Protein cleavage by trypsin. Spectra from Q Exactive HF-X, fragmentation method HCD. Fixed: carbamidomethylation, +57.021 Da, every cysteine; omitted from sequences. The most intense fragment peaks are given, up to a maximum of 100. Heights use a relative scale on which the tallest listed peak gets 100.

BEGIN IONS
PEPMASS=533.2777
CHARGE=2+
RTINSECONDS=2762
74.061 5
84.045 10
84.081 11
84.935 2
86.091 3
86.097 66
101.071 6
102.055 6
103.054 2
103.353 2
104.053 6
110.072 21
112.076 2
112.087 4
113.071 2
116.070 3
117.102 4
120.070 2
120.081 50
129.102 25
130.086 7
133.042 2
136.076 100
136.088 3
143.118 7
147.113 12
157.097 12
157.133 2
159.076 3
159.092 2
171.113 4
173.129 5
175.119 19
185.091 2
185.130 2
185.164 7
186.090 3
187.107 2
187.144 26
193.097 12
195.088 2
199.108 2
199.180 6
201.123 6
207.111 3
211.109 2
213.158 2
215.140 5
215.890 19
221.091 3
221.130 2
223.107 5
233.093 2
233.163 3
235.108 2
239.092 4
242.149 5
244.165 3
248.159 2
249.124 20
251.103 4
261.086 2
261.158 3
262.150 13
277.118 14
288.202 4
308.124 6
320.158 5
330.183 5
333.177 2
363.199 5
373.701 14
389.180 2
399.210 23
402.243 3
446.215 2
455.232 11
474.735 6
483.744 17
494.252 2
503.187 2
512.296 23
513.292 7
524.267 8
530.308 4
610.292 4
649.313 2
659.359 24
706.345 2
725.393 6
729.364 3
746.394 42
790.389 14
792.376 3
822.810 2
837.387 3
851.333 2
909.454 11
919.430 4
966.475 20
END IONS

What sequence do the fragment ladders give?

The neutral mass of the precursor (m/z 533.2777, 2+) is 1064.541 Da.

y series, C-terminal end first, starting from the mass of water plus a proton (19.018):
y1 175.119: +156.101 = R
y2 262.150: +87.031 = S
y3 399.210: +137.060 = H
y4 512.296: +113.086 = L/I
y5 659.359: +147.063 = F
y6 746.394: +87.035 = S
y7 909.454: +163.060 = Y
y8 966.475: +57.021 = G
Taking the last y ion from MH+ leaves 99.07 = V

From a start of one proton (1.007), the b ions read from the N-terminal end:
b? 157.097: +156.090 = a gap consistent with R, or G + V
b? 320.158: +163.061 = Y

VGYSFLHSR, calculated mass 1064.540 Da, is the peptide that was matched. Caveat: nothing in these steps tells L from I.

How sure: 0.99
Peak annotations: 175.12: y1; 262.15: y2; 399.21: y3; 512.30: y4; 659.36: y5; 330.18: y5(2+); 746.39: y6; 373.70: y6(2+); 909.45: y7; 455.23: y7(2+); 966.48: y8; 483.74: y8(2+); 157.10: b2; 320.16: b3; 446.22: b8(2+); 729.36: y6-NH3; 474.74: y8-H2O(2+); 389.18: b4-H2O; 129.10: a2; 524.27: p-H2O(2+); 193.10: int(GY-CO); 207.11: int(SF-CO); 221.09: int(GY); 223.11: int(YS-CO); 233.09: int(YS-H2O); 233.16: int(FL-CO); 235.11: int(SF); 251.10: int(YS); 261.16: int(FL); 308.12: int(GYS); 86.10: immonium L/I; 110.07: immonium H; 112.09: immonium R-NH3; 120.08: immonium F; 136.08: immonium Y